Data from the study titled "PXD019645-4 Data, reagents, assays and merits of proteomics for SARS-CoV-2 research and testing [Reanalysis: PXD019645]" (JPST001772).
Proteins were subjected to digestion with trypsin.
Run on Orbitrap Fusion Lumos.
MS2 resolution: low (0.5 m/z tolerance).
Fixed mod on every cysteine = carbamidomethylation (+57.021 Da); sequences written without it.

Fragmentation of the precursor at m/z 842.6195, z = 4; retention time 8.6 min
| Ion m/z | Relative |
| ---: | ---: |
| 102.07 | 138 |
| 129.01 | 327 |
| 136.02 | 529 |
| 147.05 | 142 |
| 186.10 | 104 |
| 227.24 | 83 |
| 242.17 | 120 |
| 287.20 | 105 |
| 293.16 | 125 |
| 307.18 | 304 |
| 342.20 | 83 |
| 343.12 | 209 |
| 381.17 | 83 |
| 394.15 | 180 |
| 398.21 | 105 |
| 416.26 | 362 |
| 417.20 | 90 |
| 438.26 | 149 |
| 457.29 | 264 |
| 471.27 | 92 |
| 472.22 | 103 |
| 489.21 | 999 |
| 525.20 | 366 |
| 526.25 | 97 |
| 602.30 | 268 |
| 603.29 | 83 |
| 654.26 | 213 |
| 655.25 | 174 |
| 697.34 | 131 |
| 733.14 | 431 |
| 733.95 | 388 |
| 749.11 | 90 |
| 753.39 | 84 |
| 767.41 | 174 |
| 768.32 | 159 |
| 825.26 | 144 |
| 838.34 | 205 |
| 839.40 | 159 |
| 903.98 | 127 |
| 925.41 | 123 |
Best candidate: TGKEPVTSNLHEGNPEDDYEETSALEMSCK
P(correct): 99%
Mods: only the fixed ones | Elemental formula: C138H215N37O57S2 | Theoretical neutral mass: 3366.4504 Da | Explained intensity: 46%
Peak labels:
m/z 136.02: Imm-Y
m/z 733.14: b14++
m/z 525.20: y4+
m/z 416.26: b4+
m/z 129.01: y1-H2O+
m/z 307.18: y2+
m/z 654.26: y5+
m/z 838.34: y7+
m/z 394.15: y3+
m/z 767.41: y6+
m/z 147.05: y1+
m/z 925.41: y8+
m/z 287.20: b3+
m/z 398.21: b4-H2O+
m/z 526.25: y4+ iso1
m/z 417.20: b4+ iso1